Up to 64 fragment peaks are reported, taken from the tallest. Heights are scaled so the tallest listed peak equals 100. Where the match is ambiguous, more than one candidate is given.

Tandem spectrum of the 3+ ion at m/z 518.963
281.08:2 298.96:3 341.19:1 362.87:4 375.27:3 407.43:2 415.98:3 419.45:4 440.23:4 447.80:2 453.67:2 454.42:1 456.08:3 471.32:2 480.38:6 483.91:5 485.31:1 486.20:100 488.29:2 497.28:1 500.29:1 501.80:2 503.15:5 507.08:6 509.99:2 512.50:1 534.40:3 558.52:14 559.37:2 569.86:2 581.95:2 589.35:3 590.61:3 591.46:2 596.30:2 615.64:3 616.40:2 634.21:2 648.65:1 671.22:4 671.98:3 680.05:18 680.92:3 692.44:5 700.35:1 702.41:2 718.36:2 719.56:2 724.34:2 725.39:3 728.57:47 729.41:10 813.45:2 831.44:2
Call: VPQDLGDKSELLLK
Confidence in the match: 0.99
Theoretical neutral mass: 1553.8665 Da | Backbone bonds with an ion: 4 of 13 | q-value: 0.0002 | Protein match: glutathione transferase (KP509_30G007300, A0A8T2R113) | Location: 32-45 | Protein's organism: Ceratopteris richardii | Measured neutral mass: 1553.867 Da | Order taken from the database: Q3-D4, L5-D7, K8-K14
Fragment assignments: 415.98 = y7++, 440.23 = b4, 486.20 = y4 or y13+++, 558.52 = y10++, 680.05 = y12++, 725.39 = b7, 728.57 = y13++

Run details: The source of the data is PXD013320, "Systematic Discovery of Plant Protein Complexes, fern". Sample source (organism): Ceratopteris richardii. Frozen fronds powdered, extracted in Tris/NaCl/NP40 buffer, fractionated by SEC (BioSep SEC-s4000), SP3 bead digestion with trypsin, C18 desalting, Orbitrap Fusion data-dependent CID, 75 min gradient. Conditions of this sample: run type: fraction series; material: frond extract; extract: native extract, size exclusion chromatography. Protein cleavage by trypsin. Recorded on Orbitrap Fusion. Fragment masses are of low resolution, good to about 0.5 m/z.